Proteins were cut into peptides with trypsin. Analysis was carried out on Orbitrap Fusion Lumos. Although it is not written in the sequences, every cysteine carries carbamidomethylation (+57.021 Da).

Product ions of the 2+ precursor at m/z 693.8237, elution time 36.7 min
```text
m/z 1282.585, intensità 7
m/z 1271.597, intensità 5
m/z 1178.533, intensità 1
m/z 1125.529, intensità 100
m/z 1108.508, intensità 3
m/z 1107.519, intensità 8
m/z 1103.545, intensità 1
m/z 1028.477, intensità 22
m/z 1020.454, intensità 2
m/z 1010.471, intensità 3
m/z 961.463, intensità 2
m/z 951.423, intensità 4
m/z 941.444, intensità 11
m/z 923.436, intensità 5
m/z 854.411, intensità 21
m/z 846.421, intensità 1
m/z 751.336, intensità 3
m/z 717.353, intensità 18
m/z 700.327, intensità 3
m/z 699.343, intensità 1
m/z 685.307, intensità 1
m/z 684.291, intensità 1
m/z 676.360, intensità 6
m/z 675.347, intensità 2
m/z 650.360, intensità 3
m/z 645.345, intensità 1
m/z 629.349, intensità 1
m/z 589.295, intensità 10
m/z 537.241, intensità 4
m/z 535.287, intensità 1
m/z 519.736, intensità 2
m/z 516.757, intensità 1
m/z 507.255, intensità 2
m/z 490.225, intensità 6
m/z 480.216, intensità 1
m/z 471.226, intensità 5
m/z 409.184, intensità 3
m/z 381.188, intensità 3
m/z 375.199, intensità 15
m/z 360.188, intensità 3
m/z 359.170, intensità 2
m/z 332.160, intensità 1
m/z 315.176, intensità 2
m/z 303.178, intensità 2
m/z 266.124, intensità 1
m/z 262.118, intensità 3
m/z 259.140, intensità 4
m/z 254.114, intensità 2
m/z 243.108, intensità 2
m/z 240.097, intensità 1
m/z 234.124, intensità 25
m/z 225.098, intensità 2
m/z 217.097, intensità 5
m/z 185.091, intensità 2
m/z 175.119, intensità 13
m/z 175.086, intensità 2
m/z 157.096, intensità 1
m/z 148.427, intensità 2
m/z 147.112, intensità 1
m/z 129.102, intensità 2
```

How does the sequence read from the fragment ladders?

Precursor at m/z 693.8237 and 2+, hence neutral mass 1385.633 Da.

From the C-terminus, the y series, with water plus one proton (19.018) as its origin:
y1 175.119: +156.101 = R
y3 375.199: +200.080 = perhaps A + E (order unknown)
y4 490.225: +115.026 = D
y5 589.295: +99.070 = V
y6 717.353: +128.058 = Q
y7 854.411: +137.058 = H
y8 941.444: +87.033 = S
y9 1028.477: +87.033 = S
y10 1125.529: +97.052 = P
Taking the last y ion from MH+ leaves 261.11 = perhaps F + N (order unknown)

The b ions, taken from the N-terminus, build up from a proton (1.007):
b2 262.118: +261.111 = perhaps F + N (order unknown)
b3 359.170: +97.052 = P

Partial sequence: (261.111 Da)PSSHQVD(200.080 Da)R.

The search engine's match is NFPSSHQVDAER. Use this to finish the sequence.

NF weighs 261.111, for the gap of 261.111.
AE weighs 200.080, for the gap of 200.080.
The whole peptide comes to 1385.632 Da, against 1385.633 measured.

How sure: 99%
Matched peaks:
y(10)+ 1125.529
a(2)+ 234.124
y(9)+ 1028.477
y(7)+ 854.411
y(6)+ 717.353
y(3)+ 375.199
y(1)+ 175.119
y(8)+ 941.444
y(5)+ 589.295
y(10)-H2O+ 1107.519
y(4)+ 490.225
y(8)-H2O+ 923.436
y(8)++ 471.226
int PSSHQ 537.241
y(6)-NH3+ 700.327
y(10)-NH3+ 1108.508
y(9)-H2O+ 1010.471
int PSSH 409.184
b(2)+ 262.118
int SH 225.098
int PS 185.091
b(3)+ 359.170
parent-NH3++ 685.307
int PS-CO 157.096
int FPS 332.160
y(6)-H2O+ 699.343
int HQ 266.124